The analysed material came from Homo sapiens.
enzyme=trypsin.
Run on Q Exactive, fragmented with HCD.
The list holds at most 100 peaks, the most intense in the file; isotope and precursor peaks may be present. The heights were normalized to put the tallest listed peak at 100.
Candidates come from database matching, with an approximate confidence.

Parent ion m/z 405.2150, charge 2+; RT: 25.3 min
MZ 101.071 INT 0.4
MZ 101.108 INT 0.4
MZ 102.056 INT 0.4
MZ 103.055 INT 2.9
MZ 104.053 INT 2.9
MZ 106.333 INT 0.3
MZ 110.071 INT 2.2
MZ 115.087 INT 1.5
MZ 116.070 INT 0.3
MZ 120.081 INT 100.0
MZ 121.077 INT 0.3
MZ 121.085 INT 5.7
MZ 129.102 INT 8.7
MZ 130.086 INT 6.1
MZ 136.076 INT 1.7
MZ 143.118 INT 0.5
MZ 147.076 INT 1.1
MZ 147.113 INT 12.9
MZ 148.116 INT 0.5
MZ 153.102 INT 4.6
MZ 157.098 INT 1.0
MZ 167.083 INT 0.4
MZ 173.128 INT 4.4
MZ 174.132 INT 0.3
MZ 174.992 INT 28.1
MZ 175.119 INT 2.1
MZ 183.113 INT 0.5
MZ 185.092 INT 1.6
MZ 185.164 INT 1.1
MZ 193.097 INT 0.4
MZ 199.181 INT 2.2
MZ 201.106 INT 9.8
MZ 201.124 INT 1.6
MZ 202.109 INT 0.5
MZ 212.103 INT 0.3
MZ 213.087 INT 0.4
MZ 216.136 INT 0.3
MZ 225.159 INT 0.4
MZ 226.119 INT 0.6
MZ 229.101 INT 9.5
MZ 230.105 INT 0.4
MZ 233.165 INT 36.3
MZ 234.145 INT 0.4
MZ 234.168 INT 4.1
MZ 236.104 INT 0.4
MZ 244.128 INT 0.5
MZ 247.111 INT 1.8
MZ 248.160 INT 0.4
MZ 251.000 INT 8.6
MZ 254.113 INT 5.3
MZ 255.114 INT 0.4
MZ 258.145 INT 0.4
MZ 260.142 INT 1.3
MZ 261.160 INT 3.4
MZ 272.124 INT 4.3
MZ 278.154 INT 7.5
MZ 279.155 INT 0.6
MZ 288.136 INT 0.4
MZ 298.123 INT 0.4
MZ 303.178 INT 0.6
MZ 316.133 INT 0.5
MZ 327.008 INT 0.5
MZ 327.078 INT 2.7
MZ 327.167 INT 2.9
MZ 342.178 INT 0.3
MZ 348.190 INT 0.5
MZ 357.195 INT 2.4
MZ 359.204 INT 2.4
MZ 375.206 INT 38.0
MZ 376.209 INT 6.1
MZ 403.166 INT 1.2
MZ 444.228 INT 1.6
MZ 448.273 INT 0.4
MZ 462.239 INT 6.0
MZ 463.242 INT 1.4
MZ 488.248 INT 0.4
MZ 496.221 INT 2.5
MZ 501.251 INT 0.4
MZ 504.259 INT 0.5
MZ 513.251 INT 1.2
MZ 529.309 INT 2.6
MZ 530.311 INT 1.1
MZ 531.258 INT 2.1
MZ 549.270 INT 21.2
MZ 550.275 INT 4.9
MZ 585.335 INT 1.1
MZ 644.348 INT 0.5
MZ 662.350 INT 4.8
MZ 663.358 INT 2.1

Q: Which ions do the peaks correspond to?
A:
147.113	y1 +K
278.154	y2 +M
375.206	y3 +P
462.239	y4 +S
549.270	y5 +S
662.350	y6 +I
261.160	b2 +FI
348.190	b3 +S
129.102	y1-H2O
130.086	y1-NH3
260.142	y2-H2O
357.195	y3-H2O
444.228	y4-H2O
531.258	y5-H2O
644.348	y6-H2O
233.165	a2
157.098	int(SP-CO)
167.083	int(SP-H2O)
173.128	int(IS-CO)
183.113	int(IS-H2O)
185.092	int(SP)
201.106	int(PM-CO)
201.124	int(IS)
229.101	int(PM)
254.113	int(SSP-H2O)
272.124	int(SSP)
298.123	int(SPM-H2O)
316.133	int(SPM)
403.166	int(SSPM)
101.108	Imm-K
104.053	Imm-M
120.081	Imm-F
121.085	Imm-F isotope
148.116	y1 isotope
174.132	int(IS-CO) isotope
202.109	int(PM-CO) isotope
230.105	int(PM) isotope
234.168	a2 isotope
279.155	y2 isotope
376.209	y3 isotope
463.242	y4 isotope
550.275	y5 isotope
663.358	y6 isotope

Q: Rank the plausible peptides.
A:
  FISSPMK [90%]

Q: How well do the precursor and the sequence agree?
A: Referenced to the computed m/z of 405.2149, the error is +0.2 ppm.